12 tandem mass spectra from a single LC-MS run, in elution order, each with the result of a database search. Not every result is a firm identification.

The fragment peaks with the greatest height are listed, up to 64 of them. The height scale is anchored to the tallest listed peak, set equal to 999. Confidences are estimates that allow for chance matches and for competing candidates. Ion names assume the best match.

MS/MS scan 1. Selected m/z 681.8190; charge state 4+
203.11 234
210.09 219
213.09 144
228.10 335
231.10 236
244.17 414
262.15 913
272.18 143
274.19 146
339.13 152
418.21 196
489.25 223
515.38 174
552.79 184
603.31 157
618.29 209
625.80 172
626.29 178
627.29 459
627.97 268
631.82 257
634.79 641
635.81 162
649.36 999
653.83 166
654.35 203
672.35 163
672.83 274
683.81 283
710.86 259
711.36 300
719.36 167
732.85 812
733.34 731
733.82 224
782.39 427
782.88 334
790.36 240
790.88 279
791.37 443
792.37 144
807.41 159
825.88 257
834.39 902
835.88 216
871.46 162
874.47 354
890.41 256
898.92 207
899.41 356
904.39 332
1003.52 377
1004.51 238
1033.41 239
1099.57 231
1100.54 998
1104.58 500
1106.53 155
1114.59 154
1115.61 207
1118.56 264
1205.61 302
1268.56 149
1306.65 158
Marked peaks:
418.21: y4
489.25: y5 +A
618.29: y6 +E
790.36: y8 +GD
904.39: y9 +N
1033.41: y10 +E
1268.56: b11
634.79: b11^2+
732.85: b13^2+ +PV
782.39: b14^2+ +V
Call: DREENAVHSTEPVVQENGDEAGEGR (strong)
Calculated monoisotopic mass: 2723.2019 Da; Share of listed intensity explained: 17%; Source protein: Vigilin (HDLBP, Q00341); Residues: 911-935; Measured neutral mass: 2723.247 Da

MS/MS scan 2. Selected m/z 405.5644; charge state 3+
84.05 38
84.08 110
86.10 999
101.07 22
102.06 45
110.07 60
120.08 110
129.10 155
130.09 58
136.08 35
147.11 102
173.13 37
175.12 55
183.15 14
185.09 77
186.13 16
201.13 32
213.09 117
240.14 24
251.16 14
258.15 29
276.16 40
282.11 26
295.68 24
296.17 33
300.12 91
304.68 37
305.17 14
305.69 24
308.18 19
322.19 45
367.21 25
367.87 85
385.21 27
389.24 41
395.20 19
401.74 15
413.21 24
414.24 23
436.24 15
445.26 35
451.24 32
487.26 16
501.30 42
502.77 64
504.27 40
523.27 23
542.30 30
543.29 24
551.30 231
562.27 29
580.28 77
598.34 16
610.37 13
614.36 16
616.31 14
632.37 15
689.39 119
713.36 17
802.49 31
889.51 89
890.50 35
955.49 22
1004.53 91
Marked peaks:
147.11: y1 +K
276.16: y2 +E
389.24: y3 +I
504.27: y4 +D
632.37: y5 +K
689.39: y6 +G
401.74: y7^2+ +I
889.51: y8 +S
445.26: y8^2+
1004.53: y9 +D
502.77: y9^2+
551.30: y10^2+ +P
367.87: y10^3+
413.21: b4
129.10: y1-H2O
130.09: y1-NH3
258.15: y2-H2O
614.36: y5-H2O
308.18: y5-NH3^2+
542.30: y10-H2O^2+
395.20: b4-H2O
183.15: a2
385.21: a4
173.13: internal-SI-CO
185.09: internal-PD-CO
186.13: internal-GK
201.13: internal-SI
213.09: internal-PD
282.11: internal-PDS-H2O
300.12: internal-PDS
84.05: immonium E-H2O
84.08: immonium K-NH3
86.10: immonium L/I
102.06: immonium E
Call: IPDSIGKDIEK (very strong)
Calculated monoisotopic mass: 1213.6554 Da; Share of listed intensity explained: 76%; Source protein: Small ribosomal subunit protein eS1 (RPS3A, P61247); Residues: 189-199; Measured neutral mass: 1213.671 Da

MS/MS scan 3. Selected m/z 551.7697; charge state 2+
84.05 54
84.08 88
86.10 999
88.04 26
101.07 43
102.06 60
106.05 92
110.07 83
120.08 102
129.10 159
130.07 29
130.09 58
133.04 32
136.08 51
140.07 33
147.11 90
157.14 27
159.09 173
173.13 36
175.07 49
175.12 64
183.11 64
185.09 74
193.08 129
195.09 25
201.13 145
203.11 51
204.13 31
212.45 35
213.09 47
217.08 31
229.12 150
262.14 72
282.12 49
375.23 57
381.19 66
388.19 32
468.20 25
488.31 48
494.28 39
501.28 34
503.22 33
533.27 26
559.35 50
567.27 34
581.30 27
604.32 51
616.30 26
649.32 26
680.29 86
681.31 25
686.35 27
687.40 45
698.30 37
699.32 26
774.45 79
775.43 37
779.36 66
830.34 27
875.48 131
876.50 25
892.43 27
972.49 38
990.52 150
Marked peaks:
106.05: y1 +S
193.08: y2 +S
686.35: y7
698.30: b6
88.04: y1-H2O
175.07: y2-H2O
581.30: y6-H2O
213.09: b2-H2O
779.36: b7-H2O
892.43: b8-H2O
102.06: a1
203.11: a2
195.09: internal-GH
381.19: internal-SGHV
468.20: internal-WSGH
84.05: immonium E-H2O
86.10: immonium L/I
110.07: immonium H
159.09: immonium W
Call: ETWSGHVISS (weak)
Measured neutral mass: 1101.525 Da

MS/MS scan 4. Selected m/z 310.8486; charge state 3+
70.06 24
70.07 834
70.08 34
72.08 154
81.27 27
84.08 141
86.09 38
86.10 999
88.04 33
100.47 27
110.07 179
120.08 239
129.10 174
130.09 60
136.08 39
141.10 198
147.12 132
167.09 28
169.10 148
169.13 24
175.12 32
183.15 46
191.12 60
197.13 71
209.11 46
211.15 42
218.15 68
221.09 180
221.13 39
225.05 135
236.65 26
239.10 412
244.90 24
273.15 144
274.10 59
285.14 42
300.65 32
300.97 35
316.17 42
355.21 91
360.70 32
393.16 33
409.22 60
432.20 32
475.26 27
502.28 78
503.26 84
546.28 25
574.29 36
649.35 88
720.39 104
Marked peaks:
147.12: y1 +K
218.15: y2 +A
355.21: y3 +H
502.28: y4 +F
649.35: y5 +F
720.39: y6 +A
360.70: y6^2+
409.22: y7^2+ +P
273.15: y7^3+
211.15: b2 +LP
129.10: y1-H2O
130.09: y1-NH3
183.15: a2
141.10: internal-PA-CO
169.10: internal-PA
209.11: internal-HA
285.14: internal-FH
316.17: internal-PAF
70.07: immonium P
84.08: immonium K-NH3
86.10: immonium L/I
110.07: immonium H
120.08: immonium F
Call: LPAFFHAK (very strong)
Calculated monoisotopic mass: 929.5123 Da; Share of listed intensity explained: 69%; Source protein: Thioredoxin-related transmembrane protein 4 (TMX4, Q9H1E5); Residues: 108-115; Measured neutral mass: 929.524 Da

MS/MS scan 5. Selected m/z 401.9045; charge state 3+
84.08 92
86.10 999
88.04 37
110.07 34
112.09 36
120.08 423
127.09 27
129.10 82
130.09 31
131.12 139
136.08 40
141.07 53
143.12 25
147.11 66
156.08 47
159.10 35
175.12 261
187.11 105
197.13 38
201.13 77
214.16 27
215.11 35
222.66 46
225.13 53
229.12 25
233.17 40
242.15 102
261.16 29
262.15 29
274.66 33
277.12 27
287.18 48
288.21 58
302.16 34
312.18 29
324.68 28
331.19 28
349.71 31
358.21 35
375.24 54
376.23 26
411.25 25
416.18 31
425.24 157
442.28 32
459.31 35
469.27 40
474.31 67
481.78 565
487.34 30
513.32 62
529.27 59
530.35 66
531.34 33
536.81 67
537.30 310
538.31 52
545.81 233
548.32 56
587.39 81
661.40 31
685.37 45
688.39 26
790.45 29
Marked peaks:
175.12: y1 +R
222.66: y3^2+ +LR
287.18: y4^2+ +E
425.24: y6^2+ +FE
481.78: y7^2+ +L
545.81: y8^2+ +Q
242.15: b2 +LQ
685.37: y5-NH3
536.81: y8-H2O^2+
537.30: y8-NH3^2+
225.13: b2-NH3
214.16: a2
233.17: internal-LF-CO
261.16: internal-LF
277.12: internal-FE
86.10: immonium L/I
112.09: immonium R-NH3
120.08: immonium F
Call: LQLFEELRR (very strong)
Calculated monoisotopic mass: 1202.6772 Da; Share of listed intensity explained: 62%; Source protein: Pyruvate kinase PKM (PKM, P14618); Residues: 392-400; Measured neutral mass: 1202.692 Da

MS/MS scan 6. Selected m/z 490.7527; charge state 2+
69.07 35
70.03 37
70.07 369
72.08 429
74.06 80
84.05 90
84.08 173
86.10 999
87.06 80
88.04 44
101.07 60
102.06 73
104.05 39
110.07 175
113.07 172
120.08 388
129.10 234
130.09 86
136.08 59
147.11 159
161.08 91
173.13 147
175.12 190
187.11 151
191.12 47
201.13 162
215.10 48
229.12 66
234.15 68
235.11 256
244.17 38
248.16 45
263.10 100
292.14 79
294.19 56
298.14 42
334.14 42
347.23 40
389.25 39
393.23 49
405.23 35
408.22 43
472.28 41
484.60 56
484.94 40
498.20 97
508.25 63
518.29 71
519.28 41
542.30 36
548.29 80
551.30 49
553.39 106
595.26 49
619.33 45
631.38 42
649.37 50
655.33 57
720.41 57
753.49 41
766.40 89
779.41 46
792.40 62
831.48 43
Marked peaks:
175.12: y1 +R
548.29: y4 +PEF
619.33: y5 +A
766.40: y6 +F
215.10: b2 +DV
88.04: a1
187.11: a2
70.07: immonium P
72.08: immonium V
84.05: immonium E-H2O
102.06: immonium E
120.08: immonium F
Call: DVFAPEFR (weak)
Measured neutral mass: 979.491 Da

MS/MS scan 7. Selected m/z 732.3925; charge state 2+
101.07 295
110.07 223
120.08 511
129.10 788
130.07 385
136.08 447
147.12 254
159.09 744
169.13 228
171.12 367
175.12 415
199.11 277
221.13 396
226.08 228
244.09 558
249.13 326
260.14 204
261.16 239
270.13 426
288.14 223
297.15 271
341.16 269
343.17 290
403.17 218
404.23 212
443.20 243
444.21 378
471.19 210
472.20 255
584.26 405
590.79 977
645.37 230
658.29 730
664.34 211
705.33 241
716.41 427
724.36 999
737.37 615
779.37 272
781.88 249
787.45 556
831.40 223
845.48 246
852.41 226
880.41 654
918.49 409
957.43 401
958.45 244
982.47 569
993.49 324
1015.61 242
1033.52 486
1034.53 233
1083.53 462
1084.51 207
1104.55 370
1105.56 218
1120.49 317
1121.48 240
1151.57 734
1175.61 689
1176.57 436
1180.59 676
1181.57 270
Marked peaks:
147.12: y1 +K
737.37: y6
982.47: y9 +GST
1083.53: y10 +T
1180.59: y11 +P
590.79: y11^2+
171.12: b2 +LG
129.10: y1-H2O
136.08: immonium Y
Call: LGLPTGSTPLGC(cam)YK (strong)
Calculated monoisotopic mass: 1462.7490 Da; Share of listed intensity explained: 21%; Measured neutral mass: 1462.770 Da

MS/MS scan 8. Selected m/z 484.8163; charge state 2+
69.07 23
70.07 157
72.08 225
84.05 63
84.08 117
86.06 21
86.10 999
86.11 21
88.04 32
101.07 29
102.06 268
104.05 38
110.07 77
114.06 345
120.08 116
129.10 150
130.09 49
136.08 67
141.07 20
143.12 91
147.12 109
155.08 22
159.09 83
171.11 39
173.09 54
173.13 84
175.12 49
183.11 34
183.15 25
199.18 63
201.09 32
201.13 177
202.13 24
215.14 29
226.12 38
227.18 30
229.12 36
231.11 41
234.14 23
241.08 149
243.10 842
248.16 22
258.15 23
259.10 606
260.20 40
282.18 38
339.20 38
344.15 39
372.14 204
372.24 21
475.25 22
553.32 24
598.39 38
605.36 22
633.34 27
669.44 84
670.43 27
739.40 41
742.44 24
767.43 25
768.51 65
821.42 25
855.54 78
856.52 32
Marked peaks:
147.12: y1 +K
260.20: y2 +L
598.39: y5 +LPQ
669.44: y6 +A
768.51: y7 +V
855.54: y8 +S
201.13: b2 +IS
129.10: y1-H2O
130.09: y1-NH3
183.11: b2-H2O
282.18: b3-H2O
173.13: a2
70.07: immonium P
72.08: immonium V
84.05: immonium Q-NH3
84.08: immonium K-NH3
86.10: immonium L/I
101.07: immonium Q
Call: ISVALPQLK (strong)
Calculated monoisotopic mass: 967.6066 Da; Share of listed intensity explained: 39%; Source protein: A-kinase anchor protein 17A (AKAP17A, Q02040); Residues: 32-40; Measured neutral mass: 967.618 Da

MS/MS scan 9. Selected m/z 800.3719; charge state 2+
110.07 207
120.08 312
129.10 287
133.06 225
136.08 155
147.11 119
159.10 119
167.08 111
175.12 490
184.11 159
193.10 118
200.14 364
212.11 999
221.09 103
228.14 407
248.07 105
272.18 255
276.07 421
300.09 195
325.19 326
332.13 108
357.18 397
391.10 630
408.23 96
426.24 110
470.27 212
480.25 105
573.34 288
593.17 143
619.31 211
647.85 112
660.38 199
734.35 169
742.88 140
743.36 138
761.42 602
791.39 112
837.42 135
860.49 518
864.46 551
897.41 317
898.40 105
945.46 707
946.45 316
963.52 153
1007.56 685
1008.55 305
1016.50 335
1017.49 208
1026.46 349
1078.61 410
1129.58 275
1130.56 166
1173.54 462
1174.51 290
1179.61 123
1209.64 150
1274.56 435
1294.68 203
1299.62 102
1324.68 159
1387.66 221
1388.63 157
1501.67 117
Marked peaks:
175.12: y1 +R
573.34: y5
660.38: y6 +S
761.42: y7 +T
860.49: y8 +V
1007.56: y9 +F
1078.61: y10 +A
1209.64: y11 +M
1324.68: y12 +D
276.07: b2 +DC(cam)
391.10: b3 +D
593.17: b5 +MA
734.35: y13-NH3^2+
248.07: a2
120.08: immonium F
Call: DC(cam)DMAFVTSGELVR (very strong)
Calculated monoisotopic mass: 1598.7069 Da; Share of listed intensity explained: 31%; Source protein: Transcriptional repressor CTCF (CTCF, P49711); Residues: 326-339; Measured neutral mass: 1598.729 Da

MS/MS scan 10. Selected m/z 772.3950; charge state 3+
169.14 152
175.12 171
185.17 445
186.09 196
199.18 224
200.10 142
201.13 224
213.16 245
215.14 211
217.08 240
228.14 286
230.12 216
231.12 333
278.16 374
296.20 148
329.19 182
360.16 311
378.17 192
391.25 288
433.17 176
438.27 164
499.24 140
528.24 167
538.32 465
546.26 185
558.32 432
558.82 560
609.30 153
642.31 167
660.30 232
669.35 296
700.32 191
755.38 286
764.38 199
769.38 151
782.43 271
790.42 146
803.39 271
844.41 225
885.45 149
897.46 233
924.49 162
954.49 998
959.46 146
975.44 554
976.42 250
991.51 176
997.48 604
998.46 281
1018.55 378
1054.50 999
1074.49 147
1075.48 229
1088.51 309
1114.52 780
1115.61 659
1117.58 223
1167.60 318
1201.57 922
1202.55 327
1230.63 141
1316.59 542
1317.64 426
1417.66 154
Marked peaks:
175.12: y1 +R
609.30: y5
803.39: y7 +GH
975.44: y9 +GD
1088.51: y10 +L
844.41: y15^2+
959.46: y17^2+ +MV
213.16: b2 +VL
897.46: b17^2+
885.45: y16-NH3^2+
185.17: a2
Call: VLGQMVIDEELLGDGHSYSPR (strong)
Calculated monoisotopic mass: 2314.1263 Da; Share of listed intensity explained: 15%; Source protein: Proteasome subunit beta type-4 (PSMB4, P28070); Residues: 111-131; Measured neutral mass: 2314.163 Da

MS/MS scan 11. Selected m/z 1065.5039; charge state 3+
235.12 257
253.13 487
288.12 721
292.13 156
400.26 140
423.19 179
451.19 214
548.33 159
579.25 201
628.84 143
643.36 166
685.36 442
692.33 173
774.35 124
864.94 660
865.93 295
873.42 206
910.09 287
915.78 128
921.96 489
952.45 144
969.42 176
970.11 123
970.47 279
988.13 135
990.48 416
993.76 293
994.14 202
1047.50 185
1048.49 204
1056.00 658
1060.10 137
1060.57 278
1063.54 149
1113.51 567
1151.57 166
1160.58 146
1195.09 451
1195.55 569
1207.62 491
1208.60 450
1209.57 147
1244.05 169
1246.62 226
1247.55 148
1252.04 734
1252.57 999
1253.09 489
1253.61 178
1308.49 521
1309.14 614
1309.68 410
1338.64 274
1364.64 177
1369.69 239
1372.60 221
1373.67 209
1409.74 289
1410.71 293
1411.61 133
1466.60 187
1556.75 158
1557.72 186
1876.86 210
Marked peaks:
548.33: y4
1369.69: y11
685.36: y11^2+
864.94: y14^2+ +PFD
921.96: y15^2+ +N
990.48: y16^2+ +H
1056.00: y17^2+ +M
1113.51: y18^2+ +D
1252.04: y20^2+ +NY
288.12: b3 +TDA
451.19: b4 +Y
579.25: b5 +Q
692.33: b6 +L
969.42: b8 +NY
1466.60: b12
1372.60: b23^2+
1047.50: y17-NH3^2+
423.19: a4
Call: TDAYQLNYDMHNPFDIC(cam)AASYRPIYR (strong)
Calculated monoisotopic mass: 3193.4386 Da; Share of listed intensity explained: 35%; Source protein: Coatomer subunit alpha (COPA, P53621); Residues: 1153-1178; Measured neutral mass: 3193.490 Da

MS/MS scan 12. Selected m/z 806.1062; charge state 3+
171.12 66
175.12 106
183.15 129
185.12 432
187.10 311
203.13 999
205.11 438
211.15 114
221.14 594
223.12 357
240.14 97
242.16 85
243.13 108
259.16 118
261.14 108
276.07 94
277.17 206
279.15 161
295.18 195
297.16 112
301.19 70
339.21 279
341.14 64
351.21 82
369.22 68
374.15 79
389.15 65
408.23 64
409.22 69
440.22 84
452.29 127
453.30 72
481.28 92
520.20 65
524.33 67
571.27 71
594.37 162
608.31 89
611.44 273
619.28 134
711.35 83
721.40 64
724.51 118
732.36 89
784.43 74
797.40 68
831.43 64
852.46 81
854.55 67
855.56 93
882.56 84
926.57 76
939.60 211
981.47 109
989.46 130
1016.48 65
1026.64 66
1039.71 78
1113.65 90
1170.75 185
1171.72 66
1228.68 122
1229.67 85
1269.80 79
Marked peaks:
175.12: y1 +R
724.51: y6
882.56: y8 +SA
939.60: y9 +G
1026.64: y10 +S
1113.65: y11 +S
1228.68: y12 +D
276.07: b2 +C(cam)D
389.15: b3 +I
Call: C(cam)DIMVLQEVVDSSGSAIPLLLR with an M+1 precursor (moderate)
Measured neutral mass: 2415.297 Da (M+1 peak)

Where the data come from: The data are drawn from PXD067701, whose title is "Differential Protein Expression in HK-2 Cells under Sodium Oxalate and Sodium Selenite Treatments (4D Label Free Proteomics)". This one is from Homo sapiens. Sample conditions: strain: HK-2; material: cells. Digestion protease: trypsin. Fragmentation was carried out by HCD, with Q Exactive as the instrument.